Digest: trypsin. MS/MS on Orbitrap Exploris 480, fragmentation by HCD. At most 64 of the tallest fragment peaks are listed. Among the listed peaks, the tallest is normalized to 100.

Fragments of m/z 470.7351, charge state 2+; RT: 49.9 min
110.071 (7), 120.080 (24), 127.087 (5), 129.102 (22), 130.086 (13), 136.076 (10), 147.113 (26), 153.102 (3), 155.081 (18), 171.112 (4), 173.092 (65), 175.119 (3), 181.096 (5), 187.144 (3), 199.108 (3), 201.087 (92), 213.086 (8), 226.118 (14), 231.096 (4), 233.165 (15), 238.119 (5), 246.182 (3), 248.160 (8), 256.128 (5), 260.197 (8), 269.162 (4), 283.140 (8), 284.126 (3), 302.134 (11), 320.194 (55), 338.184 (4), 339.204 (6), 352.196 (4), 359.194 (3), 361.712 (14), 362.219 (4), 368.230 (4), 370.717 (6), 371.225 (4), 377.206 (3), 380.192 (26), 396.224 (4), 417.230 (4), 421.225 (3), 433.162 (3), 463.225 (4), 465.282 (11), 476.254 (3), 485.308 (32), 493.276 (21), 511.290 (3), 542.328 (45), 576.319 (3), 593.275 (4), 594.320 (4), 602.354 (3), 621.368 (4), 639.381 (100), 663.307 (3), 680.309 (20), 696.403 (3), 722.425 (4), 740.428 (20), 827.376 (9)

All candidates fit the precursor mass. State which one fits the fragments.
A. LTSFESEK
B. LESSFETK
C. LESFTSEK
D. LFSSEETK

LFSSEETK (D). Series b and y, matched ions: 2 for A, 4 for B, 2 for C and 6 for D.

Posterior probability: 0.99
Ion assignments: 120.08 -> Imm-F, 129.10 -> y(1)-H2O, 130.09 -> y(1)-NH3, 147.11 -> y(1), 233.17 -> a(2), 248.16 -> y(2), 320.19 -> a(3), 359.19 -> y(3)-H2O, 377.21 -> y(3), 593.28 -> y(5), 680.31 -> y(6), 827.38 -> y(7)
Probably co-isolated: AETPGPQIK [z=2] - 201.09 -> b(2), 260.20 -> y(2), 302.13 -> b(3), 485.31 -> y(4), 542.33 -> y(5), 639.38 -> y(6), 740.43 -> y(7)